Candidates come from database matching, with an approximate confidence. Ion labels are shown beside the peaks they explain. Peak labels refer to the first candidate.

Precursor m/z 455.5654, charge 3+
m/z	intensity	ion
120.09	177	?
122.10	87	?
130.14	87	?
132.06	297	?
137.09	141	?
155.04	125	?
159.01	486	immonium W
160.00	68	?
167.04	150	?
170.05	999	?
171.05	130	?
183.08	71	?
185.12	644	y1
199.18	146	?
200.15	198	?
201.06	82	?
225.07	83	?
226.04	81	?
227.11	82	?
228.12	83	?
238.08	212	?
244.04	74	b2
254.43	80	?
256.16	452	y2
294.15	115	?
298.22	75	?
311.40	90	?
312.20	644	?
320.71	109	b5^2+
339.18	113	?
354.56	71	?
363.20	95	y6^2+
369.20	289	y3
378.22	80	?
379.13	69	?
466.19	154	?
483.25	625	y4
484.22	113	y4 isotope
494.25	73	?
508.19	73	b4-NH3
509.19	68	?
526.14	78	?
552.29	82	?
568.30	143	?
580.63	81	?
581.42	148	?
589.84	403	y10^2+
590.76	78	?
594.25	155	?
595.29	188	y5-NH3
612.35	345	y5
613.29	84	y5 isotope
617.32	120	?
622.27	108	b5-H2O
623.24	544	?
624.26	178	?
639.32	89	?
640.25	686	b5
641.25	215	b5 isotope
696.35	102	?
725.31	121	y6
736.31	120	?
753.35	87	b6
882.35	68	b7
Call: WGR(+10)DDIENIAR(+10)
Confidence in the match: 0.99
Modified residues: a heavy SILAC label on R3 and a heavy SILAC label on R11; Monoisotopic mass: 1363.6747 Da; Precursor mass error: -0.3 ppm; Explained intensity: 43%; Bond coverage: 8 of 10; Order not fixed by the main ion series: R3-D5

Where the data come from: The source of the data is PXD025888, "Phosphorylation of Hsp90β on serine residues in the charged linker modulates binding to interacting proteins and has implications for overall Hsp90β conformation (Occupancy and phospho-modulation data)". The sample analysed here came from Homo sapiens. Run on Orbitrap Fusion. Low-resolution MS/MS; allow 0.5 m/z on fragment masses.